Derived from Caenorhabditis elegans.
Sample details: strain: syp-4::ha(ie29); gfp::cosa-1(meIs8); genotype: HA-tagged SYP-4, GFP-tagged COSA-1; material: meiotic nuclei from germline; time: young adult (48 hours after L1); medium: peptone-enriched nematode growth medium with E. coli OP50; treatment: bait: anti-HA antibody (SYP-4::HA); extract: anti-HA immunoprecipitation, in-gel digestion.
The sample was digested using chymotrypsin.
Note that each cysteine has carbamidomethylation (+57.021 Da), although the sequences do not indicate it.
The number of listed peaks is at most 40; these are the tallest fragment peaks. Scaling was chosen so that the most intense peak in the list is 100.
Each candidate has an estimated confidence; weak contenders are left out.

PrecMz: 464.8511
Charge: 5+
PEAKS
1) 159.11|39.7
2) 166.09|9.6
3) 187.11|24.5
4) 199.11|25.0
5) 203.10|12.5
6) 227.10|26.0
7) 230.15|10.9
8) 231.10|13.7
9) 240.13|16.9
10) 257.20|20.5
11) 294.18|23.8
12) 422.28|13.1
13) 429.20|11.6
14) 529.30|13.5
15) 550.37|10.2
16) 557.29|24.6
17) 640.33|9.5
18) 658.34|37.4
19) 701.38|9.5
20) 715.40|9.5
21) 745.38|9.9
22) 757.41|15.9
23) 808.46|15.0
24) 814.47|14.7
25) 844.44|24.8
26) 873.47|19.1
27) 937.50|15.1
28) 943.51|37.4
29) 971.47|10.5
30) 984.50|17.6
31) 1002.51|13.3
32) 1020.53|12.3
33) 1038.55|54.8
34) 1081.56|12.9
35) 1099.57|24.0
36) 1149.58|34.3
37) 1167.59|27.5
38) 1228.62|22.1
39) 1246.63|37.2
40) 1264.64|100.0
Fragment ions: [(166.09, "y1 +F"), (294.18, "y2 +K"), (422.28, "y3 +K"), (550.37, "y4 +K"), (808.46, "y6 +EE"), (937.50, "y7 +E"), (1038.55, "y8 +T"), (1167.59, "y9 +E"), (1264.64, "y10 +P"), (187.11, "b2 +VS"), (701.38, "b7"), (814.47, "b8 +L"), (943.51, "b9 +E"), (1020.53, "y8-H2O"), (1149.58, "y9-H2O"), (1246.63, "y10-H2O"), (745.38, "y12-NH3++"), (159.11, "a2"), (199.11, "internal PE-CO"), (203.10, "internal ET-CO"), (227.10, "internal PE"), (230.15, "internal TK"), (231.10, "internal ET"), (257.20, "internal KK"), (429.20, "internal EGLE")]
Match: VSVTKEGLELPETEEEKKKF
Match confidence: confident, 99%
Modifications: none
Chemical formula: C103H170N24O36
Cleavages seen: 13 of 19
Precursor neutral mass: 2319.219 Da
Residues the ladder does not order: V1-S2, V3-G7